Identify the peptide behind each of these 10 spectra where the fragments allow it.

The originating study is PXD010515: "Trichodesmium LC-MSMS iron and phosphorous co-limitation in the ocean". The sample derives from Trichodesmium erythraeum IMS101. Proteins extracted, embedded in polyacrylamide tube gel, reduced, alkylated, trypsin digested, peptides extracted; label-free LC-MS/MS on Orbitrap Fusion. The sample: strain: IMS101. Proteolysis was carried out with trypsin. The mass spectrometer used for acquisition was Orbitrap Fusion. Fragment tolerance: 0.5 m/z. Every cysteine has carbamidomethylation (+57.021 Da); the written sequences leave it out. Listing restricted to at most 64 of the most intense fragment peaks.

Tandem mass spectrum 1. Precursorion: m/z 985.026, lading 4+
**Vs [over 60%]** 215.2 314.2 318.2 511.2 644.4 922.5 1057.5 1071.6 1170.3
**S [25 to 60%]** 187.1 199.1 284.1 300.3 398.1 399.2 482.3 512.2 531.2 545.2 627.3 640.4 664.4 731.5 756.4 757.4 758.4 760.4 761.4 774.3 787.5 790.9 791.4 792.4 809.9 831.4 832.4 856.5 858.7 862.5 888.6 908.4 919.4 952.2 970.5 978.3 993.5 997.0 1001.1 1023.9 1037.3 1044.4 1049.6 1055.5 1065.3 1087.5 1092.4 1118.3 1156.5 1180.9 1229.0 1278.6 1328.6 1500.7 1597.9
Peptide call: not identified

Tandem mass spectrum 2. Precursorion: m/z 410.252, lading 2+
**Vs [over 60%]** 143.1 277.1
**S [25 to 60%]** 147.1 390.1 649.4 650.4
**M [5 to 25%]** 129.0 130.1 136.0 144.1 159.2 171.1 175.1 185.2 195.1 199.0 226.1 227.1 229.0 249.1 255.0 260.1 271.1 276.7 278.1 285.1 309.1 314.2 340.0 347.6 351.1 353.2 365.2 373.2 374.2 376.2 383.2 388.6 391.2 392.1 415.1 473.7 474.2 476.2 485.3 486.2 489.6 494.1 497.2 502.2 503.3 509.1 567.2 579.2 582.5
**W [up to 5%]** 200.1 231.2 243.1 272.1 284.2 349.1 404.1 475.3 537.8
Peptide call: AVFELIK
Reliability: moderate, 80%
Alternatives: something else - very weak, 20%
Matched peaks: a2 (143.1); y5 (649.4); y1 (147.1); y1-NH3 (130.1); y2 (260.1); y1-H2O (129.0); y3 (373.2); b2 (171.1); y4 (502.2); y4-NH3 (485.3)

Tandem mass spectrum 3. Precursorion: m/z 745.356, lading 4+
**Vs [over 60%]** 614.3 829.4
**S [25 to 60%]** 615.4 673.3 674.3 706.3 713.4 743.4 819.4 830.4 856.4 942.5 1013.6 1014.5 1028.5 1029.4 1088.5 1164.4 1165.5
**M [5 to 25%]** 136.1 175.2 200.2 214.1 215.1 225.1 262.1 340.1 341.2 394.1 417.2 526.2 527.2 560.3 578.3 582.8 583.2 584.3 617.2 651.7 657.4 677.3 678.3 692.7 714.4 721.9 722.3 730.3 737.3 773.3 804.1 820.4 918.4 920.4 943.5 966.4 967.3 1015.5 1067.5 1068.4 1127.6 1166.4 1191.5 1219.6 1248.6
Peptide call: no peptide assigned

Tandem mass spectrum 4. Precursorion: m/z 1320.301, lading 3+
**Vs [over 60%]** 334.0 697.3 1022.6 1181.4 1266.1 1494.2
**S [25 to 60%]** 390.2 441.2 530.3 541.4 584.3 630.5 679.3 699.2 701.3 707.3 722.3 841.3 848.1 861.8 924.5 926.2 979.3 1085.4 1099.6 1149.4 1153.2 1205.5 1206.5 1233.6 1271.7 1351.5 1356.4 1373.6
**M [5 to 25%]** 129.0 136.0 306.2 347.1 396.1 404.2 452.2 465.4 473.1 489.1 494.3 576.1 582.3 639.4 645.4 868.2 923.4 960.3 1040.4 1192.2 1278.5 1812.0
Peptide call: not identified

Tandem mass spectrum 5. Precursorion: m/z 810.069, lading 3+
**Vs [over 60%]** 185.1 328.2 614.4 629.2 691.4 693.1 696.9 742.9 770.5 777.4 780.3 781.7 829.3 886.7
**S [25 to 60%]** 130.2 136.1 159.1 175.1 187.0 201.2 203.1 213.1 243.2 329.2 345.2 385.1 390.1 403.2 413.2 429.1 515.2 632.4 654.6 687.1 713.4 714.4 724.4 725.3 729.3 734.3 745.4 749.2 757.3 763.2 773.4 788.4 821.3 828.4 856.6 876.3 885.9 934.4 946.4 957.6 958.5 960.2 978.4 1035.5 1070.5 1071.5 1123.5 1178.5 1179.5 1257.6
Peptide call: none found

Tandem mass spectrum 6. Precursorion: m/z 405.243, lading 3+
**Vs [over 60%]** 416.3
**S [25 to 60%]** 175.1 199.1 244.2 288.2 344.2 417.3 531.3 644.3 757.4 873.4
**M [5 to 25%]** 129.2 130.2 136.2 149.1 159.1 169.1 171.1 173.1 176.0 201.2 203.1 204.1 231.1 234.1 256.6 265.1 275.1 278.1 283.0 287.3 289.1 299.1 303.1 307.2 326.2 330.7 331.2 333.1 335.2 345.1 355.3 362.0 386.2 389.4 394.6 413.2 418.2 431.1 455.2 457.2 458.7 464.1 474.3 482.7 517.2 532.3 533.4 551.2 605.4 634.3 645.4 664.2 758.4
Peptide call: IIDDILDIRK
Reliability: strong, 85%
Alternatives: something else - very weak, 15%
Mods: none | Molecular formula: C54H96N14O17 | Theoretical neutral mass: 1212.7078 Da | Intensity explained: 28% | Protein: histidine kinase (Tery_2216, Q112X9) | Order taken from the database: I1-D4, R9-K10
Matched peaks: y3 (416.3); y5 (644.3); y4 (531.3); y3 iso1 (417.3); a2 (199.1); y6 (757.4); y2 (303.1); y4 iso1 (532.3); y5 iso1 (645.4); b4 (457.2); y6 iso1 (758.4)

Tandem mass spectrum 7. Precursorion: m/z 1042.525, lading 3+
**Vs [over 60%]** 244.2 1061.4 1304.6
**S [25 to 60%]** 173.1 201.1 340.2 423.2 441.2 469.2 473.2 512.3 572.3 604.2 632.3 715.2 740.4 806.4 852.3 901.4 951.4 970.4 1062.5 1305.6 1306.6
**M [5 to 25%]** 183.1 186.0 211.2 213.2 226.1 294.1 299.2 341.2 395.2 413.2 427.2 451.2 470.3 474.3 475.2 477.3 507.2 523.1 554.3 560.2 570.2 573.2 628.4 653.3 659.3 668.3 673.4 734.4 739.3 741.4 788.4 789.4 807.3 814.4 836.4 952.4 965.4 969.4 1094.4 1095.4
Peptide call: no peptide assigned

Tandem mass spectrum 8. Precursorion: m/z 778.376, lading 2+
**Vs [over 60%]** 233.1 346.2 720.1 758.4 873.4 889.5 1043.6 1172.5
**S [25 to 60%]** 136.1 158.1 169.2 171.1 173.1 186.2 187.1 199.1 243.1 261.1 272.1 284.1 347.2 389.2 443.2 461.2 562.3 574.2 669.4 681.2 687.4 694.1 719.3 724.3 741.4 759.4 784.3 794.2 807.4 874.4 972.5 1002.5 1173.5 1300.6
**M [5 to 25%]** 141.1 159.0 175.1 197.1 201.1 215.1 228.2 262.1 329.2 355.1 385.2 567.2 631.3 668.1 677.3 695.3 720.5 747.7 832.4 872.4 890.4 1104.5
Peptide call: no confident match

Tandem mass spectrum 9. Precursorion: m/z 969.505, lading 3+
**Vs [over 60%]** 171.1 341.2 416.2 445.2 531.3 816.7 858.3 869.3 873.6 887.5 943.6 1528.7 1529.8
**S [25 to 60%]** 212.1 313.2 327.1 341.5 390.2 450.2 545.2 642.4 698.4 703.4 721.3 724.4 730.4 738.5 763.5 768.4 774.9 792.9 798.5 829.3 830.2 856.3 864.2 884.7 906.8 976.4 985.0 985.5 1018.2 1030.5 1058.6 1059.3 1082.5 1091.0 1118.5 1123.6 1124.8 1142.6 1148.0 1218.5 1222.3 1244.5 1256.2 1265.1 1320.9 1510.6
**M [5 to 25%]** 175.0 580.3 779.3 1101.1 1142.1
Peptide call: unidentified

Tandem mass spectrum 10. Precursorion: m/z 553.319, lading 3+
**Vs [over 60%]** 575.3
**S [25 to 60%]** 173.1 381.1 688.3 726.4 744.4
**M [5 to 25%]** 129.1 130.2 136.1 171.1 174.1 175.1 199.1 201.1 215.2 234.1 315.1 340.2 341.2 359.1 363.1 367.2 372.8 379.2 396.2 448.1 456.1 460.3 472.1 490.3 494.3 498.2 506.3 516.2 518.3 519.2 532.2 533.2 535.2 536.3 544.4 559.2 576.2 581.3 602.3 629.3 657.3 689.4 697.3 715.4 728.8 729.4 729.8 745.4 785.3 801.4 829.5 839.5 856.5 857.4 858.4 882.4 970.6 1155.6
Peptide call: VLVDDSDLLIQTKAK
Reliability: weak, 55%
Alternatives: something else - weak, 45%
Matched peaks: y5 (575.3); b7-H2O (726.4); b7 (744.4); y6 (688.3); b8 (857.4); y5 iso1 (576.2); b9 (970.6); b7 iso1 (745.4); y2-NH3 (201.1); b8 iso1 (858.4); y6 iso1 (689.4); y1-H2O (129.1); b12 2+ (657.3); y7 (801.4); y10 2+ (559.2); b7 2+ (372.8); b6 (629.3); a8 (829.5)